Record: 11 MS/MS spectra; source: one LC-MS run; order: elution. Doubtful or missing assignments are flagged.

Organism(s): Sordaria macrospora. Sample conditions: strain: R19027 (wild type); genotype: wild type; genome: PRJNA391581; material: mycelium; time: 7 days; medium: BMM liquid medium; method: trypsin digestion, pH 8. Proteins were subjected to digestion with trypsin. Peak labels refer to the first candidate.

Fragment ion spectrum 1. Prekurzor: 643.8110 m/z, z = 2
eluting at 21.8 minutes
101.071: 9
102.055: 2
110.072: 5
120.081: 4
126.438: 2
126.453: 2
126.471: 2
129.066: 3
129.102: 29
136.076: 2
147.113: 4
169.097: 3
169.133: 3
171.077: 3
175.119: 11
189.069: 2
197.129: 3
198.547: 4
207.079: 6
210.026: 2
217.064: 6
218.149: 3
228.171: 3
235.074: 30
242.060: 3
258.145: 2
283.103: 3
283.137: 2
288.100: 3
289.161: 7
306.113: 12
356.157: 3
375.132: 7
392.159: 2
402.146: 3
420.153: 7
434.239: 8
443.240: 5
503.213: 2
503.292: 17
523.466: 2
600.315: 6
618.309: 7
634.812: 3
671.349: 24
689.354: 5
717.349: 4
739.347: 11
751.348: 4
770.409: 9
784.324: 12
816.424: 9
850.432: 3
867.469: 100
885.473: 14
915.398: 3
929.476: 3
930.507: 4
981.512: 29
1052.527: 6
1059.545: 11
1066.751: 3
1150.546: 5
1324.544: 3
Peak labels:
175.12 y1 +R
503.29 y5
600.32 y6 +N[-17.0265]
671.35 y7 +A
770.41 y8 +V
867.47 y9 +P
434.24 y9++
981.51 y10 +N
235.07 b2 +M[+15.9949]S
306.11 b3 +A
420.15 b4 +N
784.32 b8
850.43 y9-NH3
171.08 b2-CH4SO
217.06 b2-H2O
288.10 b3-H2O
356.16 b4-CH4SO
402.15 b4-H2O
207.08 a2
392.16 a4
634.81 precursor-H2O++
169.13 internal-PV-CO
197.13 internal-PV
283.10 internal-AN[-17.0265]GG
Candidates, best first:
#1 M[+15.9949]SANPVAN[-17.0265]GGTIR - fair
Precursor neutral mass: 1285.607 Da

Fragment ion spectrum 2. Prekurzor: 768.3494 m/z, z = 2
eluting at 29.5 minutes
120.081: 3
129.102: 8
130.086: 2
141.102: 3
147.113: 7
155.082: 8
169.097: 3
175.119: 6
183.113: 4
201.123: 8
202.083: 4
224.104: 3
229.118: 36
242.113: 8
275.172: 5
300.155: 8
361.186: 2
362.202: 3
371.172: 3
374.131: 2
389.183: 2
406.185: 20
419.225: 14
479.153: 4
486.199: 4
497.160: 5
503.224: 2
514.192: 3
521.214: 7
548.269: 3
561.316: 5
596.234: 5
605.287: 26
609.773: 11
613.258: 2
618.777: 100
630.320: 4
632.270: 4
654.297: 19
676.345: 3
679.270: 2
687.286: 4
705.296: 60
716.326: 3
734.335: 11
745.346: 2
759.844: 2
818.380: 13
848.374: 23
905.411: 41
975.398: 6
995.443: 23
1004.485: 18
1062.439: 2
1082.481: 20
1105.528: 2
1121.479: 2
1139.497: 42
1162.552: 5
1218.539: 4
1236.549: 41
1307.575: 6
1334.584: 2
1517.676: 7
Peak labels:
147.11 y1 +K
275.17 y3 +GA
362.20 y4 +S
419.23 y5 +G
548.27 y6 +E
605.29 y7 +G
734.34 y8 +E
848.37 y9 +N
995.44 y10 +F
1082.48 y11 +S
1139.50 y12 +G
1236.55 y13 +P
618.78 y13++
1307.58 y14 +A
654.30 y14++
229.12 b2 +LD
300.16 b3 +A
129.10 y1-H2O
130.09 y1-NH3
716.33 y8-H2O
1121.48 y12-H2O
1218.54 y13-H2O
609.77 y13-H2O++
201.12 a2
759.84 precursor-NH3++
141.10 internal-AP-CO
155.08 internal-PG
169.10 internal-AP
202.08 internal-GSG
224.10 internal-PGS-H2O
242.11 internal-PGS
389.18 internal-PGSF
503.22 internal-PGSFN
632.27 internal-PGSFNE
120.08 F immonium
Candidates, best first:
#1 LDAPGSFNEGEGSGAK - firm
Precursor mass error: -3.7 ppm
Matched intensity: 66%
Bonds covered: 13 of 15
Precursor neutral mass: 1534.684 Da

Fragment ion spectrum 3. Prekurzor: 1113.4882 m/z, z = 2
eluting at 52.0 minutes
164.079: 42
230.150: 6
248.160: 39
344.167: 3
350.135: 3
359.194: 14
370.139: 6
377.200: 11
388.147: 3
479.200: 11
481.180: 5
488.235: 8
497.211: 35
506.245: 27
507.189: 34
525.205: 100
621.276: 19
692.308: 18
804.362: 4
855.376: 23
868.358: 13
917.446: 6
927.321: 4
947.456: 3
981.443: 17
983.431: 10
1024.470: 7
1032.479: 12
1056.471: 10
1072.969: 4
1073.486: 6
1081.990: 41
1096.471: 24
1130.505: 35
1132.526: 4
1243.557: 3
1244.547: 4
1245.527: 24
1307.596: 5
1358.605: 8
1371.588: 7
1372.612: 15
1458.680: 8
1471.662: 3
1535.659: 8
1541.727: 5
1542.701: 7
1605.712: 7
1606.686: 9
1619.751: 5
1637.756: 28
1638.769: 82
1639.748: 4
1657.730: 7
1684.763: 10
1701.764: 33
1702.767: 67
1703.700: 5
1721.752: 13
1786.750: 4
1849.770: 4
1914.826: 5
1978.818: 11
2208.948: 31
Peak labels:
248.16 y2 +TK
377.20 y3 +E
506.25 y4 +E
621.28 y5 +D
692.31 y6 +A
855.38 y7 +Y
983.43 y8 +Q
1130.51 y9 +F
1245.53 y10 +D
1358.61 y11 +I
1701.76 y14 +PM[+15.9949]V
388.15 b4
525.21 b5 +H
868.36 b8 +PM[+15.9949]V
981.44 b9 +I
1096.47 b10 +D
1371.59 b12 +FQ
1605.71 b14 +YA
1849.77 b16 +DE
1978.82 b17 +E
230.15 y2-H2O
359.19 y3-H2O
488.24 y4-H2O
370.14 b4-H2O
507.19 b5-H2O
804.36 b8-CH4SO
917.45 b9-CH4SO
1032.48 b10-CH4SO
1307.60 b12-CH4SO
1703.70 b15-NH3
497.21 a5
350.14 internal-YAD
Candidates, best first:
#1 N[+0.9840]GNTHPM[+15.9949]VIDFQYADEETK - fair
#2 NGN[+0.9840]THPM[+15.9949]VIDFQYADEETK - speculative
Too few site-determining ions to place the modification firmly.
Precursor neutral mass: 2224.962 Da

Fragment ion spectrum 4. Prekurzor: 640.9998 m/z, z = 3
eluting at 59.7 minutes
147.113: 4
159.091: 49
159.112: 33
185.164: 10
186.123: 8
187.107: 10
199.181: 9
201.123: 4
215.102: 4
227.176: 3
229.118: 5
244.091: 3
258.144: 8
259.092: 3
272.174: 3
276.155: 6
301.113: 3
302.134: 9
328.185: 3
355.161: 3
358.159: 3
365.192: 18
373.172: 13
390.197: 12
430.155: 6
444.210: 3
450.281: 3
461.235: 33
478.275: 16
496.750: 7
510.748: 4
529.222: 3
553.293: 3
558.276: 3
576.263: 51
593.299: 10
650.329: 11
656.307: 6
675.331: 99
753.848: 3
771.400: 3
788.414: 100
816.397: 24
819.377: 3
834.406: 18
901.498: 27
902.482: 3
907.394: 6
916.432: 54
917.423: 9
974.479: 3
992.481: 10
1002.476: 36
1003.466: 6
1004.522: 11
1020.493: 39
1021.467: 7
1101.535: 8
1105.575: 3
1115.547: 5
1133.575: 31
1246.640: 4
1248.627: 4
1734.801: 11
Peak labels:
147.11 y1 +K
276.16 y2 +E
390.20 y3 +N
461.24 y4 +A
576.26 y5 +D
675.33 y6 +V
788.41 y7 +I
901.50 y8 +L
365.19 b3 +LNH
478.28 b4 +I
593.30 b5 +N[+0.9840]
650.33 b6 +G
834.41 b8 +PS
1020.49 b9 +W
510.75 b9++
1133.58 b10 +L
258.14 y2-H2O
373.17 y3-NH3
444.21 y4-NH3
816.40 b8-H2O
1002.48 b9-H2O
1003.47 b9-NH3
450.28 a4
1105.58 a10
187.11 internal-VD-CO
199.18 internal-LI-CO
201.12 internal-IN[+0.9840]-CO
215.10 internal-VD
227.18 internal-LI
229.12 internal-IN[+0.9840]
244.09 internal-NE
301.11 internal-DAN
328.19 internal-IVD
430.16 internal-DANE
159.09 W immonium
Candidates, best first:
#1 LNHIN[+0.9840]GPSWLIVDANEK - firm
Precursor mass error: +1.8 ppm
Matched intensity: 74%
Bonds covered: 13 of 16
Precursor neutral mass: 1919.978 Da

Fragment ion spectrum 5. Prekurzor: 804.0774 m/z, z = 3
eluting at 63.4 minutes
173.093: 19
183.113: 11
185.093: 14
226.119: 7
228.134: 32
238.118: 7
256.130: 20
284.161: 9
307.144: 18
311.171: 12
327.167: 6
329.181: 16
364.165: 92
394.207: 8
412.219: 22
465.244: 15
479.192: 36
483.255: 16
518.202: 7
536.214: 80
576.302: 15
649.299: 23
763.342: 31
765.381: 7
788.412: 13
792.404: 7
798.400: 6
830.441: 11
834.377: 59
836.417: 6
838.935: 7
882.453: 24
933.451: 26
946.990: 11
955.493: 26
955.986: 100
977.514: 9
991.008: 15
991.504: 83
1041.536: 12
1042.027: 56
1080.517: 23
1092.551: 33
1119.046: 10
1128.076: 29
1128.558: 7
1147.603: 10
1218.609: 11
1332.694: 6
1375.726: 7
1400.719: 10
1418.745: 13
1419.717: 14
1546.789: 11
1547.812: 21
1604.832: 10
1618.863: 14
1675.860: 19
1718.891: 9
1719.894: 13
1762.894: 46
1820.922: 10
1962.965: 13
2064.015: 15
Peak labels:
307.14 y2 +C[+57.0215]K
364.17 y3 +G
479.19 y4 +N[+0.9840]
536.21 y5 +G
649.30 y6 +I
763.34 y7 +N
834.38 y8 +A
933.45 y9 +V
1080.52 y10 +F
1675.86 y15
1762.89 y16 +S
955.49 y17++ +F
991.01 y18++ +A
1041.54 y19++ +T
228.13 b3 +GVA
329.18 b4 +T
836.42 b9
311.17 b4-H2O
412.22 b5-H2O
483.26 b6-H2O
798.40 precursor-NH3+++
173.09 internal-AT
226.12 internal-PQ
Candidates, best first:
#1 GVATTAFSTRPQIFVANIGN[+0.9840]GC[+57.0215]K - firm
Precursor mass error: -0.3 ppm
Matched intensity: 48%
Bonds covered: 16 of 22
Precursor neutral mass: 2409.210 Da

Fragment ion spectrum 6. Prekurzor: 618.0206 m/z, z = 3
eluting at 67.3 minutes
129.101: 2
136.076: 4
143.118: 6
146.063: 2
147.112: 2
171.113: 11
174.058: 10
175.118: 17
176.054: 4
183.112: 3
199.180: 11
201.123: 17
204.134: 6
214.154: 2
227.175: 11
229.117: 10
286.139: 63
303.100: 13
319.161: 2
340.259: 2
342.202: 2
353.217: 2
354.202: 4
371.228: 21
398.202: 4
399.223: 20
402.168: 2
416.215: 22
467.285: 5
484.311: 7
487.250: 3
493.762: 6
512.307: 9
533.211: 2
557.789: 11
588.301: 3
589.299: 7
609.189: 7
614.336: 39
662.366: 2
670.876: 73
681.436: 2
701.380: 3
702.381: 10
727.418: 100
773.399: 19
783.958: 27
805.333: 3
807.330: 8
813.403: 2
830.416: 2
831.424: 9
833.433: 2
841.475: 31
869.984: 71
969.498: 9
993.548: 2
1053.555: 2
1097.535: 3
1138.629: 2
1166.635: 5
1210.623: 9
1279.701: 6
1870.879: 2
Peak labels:
175.12 y1 +R
773.40 y6
493.76 y8++ +GR
557.79 y9++ +Q
614.34 y10++ +L
670.88 y11++ +I
727.42 y12++ +L
783.96 y13++ +I
841.48 y14++ +D
869.98 y15++ +G
171.11 b2 +LG
286.14 b3 +D
399.22 b4 +I
512.31 b5 +L
969.50 y8-NH3
1210.62 y10-NH3
662.37 y11-NH3++
143.12 a2
371.23 a4
484.31 a5
199.18 internal-IL-CO
201.12 internal-DI-CO
227.18 internal-IL
229.12 internal-DI
340.26 internal-ILI
342.20 internal-DIL
Candidates, best first:
#1 LGDILILQGRPC[+57.0215]Q[+0.9840]VIR - good
Precursor mass error: -0.0 ppm
Matched intensity: 77%
Bonds covered: 10 of 15
Precursor neutral mass: 1851.040 Da

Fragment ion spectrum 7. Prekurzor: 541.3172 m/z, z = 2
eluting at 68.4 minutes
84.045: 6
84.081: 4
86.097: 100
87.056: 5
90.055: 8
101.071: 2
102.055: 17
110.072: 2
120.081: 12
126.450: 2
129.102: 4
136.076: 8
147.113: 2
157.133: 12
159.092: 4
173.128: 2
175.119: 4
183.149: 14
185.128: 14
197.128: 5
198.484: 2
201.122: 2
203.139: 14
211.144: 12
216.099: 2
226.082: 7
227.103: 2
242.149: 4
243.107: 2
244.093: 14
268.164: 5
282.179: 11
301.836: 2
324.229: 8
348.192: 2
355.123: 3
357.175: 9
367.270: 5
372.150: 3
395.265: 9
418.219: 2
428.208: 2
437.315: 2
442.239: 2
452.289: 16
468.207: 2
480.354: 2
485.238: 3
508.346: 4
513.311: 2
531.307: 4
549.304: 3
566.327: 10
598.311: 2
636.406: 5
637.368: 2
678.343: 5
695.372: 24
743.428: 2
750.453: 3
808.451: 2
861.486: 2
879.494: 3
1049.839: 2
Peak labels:
90.06 y1 +A
203.14 y2 +L
185.13 b2 +IA
282.18 b3 +P
395.27 b4 +I
508.35 b5 +L
636.41 b6 +Q
750.45 b7 +N
879.49 b8 +E
428.21 y4-H2O
861.49 b8-H2O
157.13 a2
367.27 a4
480.35 a5
183.15 internal-PI-CO
211.14 internal-PI
216.10 internal-NE-CO
226.08 internal-NE-H2O
242.15 internal-LQ
243.11 internal-QN
244.09 internal-NE
324.23 internal-PIL
357.18 internal-NEL
372.15 internal-QNE
452.29 internal-PILQ
485.24 internal-LQNE
566.33 internal-PILQN
695.37 internal-PILQNE
84.05 E-H2O immonium
86.10 L/I immonium
87.06 N immonium
101.07 Q immonium
102.06 E immonium
Candidates, best first:
#1 IAPILQNELA - firm
Precursor mass error: +1.8 ppm
Matched intensity: 78%
Bonds covered: 8 of 9
Precursor neutral mass: 1080.620 Da

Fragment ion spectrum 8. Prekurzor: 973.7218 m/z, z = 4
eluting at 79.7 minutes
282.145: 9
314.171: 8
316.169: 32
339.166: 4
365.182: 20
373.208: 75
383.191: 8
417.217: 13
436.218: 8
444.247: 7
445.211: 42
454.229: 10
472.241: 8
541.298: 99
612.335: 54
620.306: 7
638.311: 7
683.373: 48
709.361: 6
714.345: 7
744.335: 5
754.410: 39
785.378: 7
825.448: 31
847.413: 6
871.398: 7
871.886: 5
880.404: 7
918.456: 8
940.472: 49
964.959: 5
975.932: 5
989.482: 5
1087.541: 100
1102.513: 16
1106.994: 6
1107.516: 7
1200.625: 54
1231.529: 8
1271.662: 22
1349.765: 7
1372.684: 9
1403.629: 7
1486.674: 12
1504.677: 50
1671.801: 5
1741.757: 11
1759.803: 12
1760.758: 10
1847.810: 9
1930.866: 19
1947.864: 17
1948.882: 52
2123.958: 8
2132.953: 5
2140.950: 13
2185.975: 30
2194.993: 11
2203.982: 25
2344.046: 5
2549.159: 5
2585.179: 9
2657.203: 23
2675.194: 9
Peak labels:
373.21 y3 +PEK
444.25 y4 +A
541.30 y5 +P
612.34 y6 +A
683.37 y7 +A
754.41 y8 +A
825.45 y9 +A
940.47 y10 +D
1087.54 y11 +F
1200.63 y12 +I
1271.66 y13 +A
316.17 b3 +MAL
445.21 b4 +E
714.35 b7 +PTA
785.38 b8 +A
1847.81 b18
1948.88 b19 +T
2132.95 b21 +PS
2203.98 b22 +A
1102.51 b22++
1759.80 b36++
1930.87 b19-H2O
2185.98 b22-H2O
417.22 a4
314.17 internal-ALE
Candidates, best first:
#1 MALEPTAAGSEFHGFETATPSAP[+15.9949]TTTAIFDAAAAPAPEK as its M+1 isotope - good
Matched intensity: 70%
Bonds covered: 19 of 38
Precursor neutral mass: 3890.858 Da (M+1 peak)

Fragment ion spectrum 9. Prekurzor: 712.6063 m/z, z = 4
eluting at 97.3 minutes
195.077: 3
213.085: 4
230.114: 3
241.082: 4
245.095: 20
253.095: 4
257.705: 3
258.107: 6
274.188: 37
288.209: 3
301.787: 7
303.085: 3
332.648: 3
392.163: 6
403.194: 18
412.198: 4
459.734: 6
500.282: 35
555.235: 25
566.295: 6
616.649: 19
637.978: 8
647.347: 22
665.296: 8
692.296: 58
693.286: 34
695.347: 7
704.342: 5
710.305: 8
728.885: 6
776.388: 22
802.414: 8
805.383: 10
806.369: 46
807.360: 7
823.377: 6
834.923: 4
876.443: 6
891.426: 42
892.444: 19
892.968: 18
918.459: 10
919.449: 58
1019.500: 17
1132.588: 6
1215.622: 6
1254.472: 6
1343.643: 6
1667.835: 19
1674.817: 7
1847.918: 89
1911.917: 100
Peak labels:
274.19 y2 +VR
500.28 y4 +PE
647.35 y5 +F
776.39 y6 +E
891.43 y7 +D
1019.50 y8 +K
1132.59 y9 +L
704.34 y11++ +QM[+15.9949]
1667.84 y13 +FL
258.11 b2 +QE
1215.62 y10-CH4SO
695.35 y11-H2O++
241.08 b2-NH3
230.11 a2
Candidates, best first:
#1 QETIDHLLPMFLQM[+15.9949]LKDEFPEVR as its M+2 isotope - tentative
#2 Q[+0.9840]ETIDHLLPMFLQM[+15.9949]LKDEFPEVR as its M+1 isotope - speculative
#3 QETIDHLLPMFLQ[+0.9840]M[+15.9949]LKDEFPEVR as its M+1 isotope - speculative
The 1 Da shift has two readings: isotope or deamidation.
Precursor neutral mass: 2846.396 Da (M+2 peak)

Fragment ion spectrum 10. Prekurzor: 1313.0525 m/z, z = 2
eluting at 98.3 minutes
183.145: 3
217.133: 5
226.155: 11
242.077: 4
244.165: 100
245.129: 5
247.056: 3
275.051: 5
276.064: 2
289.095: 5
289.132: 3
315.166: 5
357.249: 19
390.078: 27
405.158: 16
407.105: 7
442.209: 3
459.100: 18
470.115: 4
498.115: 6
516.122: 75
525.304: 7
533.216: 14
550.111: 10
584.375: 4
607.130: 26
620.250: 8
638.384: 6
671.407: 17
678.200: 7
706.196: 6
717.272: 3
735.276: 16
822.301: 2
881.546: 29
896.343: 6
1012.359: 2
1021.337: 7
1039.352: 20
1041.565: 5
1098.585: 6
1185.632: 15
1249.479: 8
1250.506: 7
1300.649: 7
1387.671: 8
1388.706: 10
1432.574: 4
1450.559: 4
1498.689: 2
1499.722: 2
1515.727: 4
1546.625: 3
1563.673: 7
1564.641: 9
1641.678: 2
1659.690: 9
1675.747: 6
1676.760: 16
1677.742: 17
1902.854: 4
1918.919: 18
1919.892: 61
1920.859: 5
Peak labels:
244.17 y2 +PK
357.25 y3 +I
584.38 y5 +NI
671.41 y6 +S
881.55 y8 +PI
1041.57 y9 +C[+57.0215]
1098.59 y10 +G
1185.63 y11 +S
1300.65 y12 +D
1387.67 y13 +S
1515.73 y14 +Q
1675.75 y15 +C[+57.0215]
1919.89 y17 +PF
275.05 b2 +C[+39.9949]M
390.08 b3 +D
550.11 b4 +C[+57.0215]
607.13 b5 +G
706.20 b6 +V
226.16 y2-H2O
1902.85 y17-NH3
247.06 a2
678.20 a6
217.13 internal-PF-CO
245.13 internal-PF
276.06 internal-DC[+57.0215]
289.10 internal-C[+57.0215]Q
315.17 internal-ISN
405.16 internal-PFC[+57.0215]
407.11 internal-MDC[+57.0215]
525.30 internal-PISNI
533.22 internal-PFC[+57.0215]Q
620.25 internal-PFC[+57.0215]QS
638.38 internal-PISNII
735.28 internal-PFC[+57.0215]QSD
Candidates, best first:
#1 C[+39.9949]MDC[+57.0215]GVPFC[+57.0215]QSDSGC[+57.0215]PISNIIPK - fair
Precursor neutral mass: 2624.090 Da

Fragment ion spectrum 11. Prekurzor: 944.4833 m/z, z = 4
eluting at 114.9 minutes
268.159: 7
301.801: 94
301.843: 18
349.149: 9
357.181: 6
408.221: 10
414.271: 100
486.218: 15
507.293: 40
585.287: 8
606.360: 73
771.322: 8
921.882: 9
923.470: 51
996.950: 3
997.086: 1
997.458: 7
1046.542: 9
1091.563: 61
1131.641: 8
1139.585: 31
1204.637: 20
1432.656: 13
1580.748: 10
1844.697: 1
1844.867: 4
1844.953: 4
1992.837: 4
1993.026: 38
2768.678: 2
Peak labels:
414.27 y4
1131.64 y10
923.47 y17++
1993.03 y18 +F
1046.54 y19++ +V
408.22 b4
507.29 b5 +V
606.36 b6 +V
1091.56 b10
1204.64 b11 +L
349.15 internal-YGQ
486.22 internal-LENE
Candidates, best first:
#1 PNPVVVLENELMYGQVFPMSEAAQKDDFVIPIGK - good
Precursor mass error: -0.2 ppm
Matched intensity: 65%
Bonds covered: 10 of 33
Precursor neutral mass: 3773.904 Da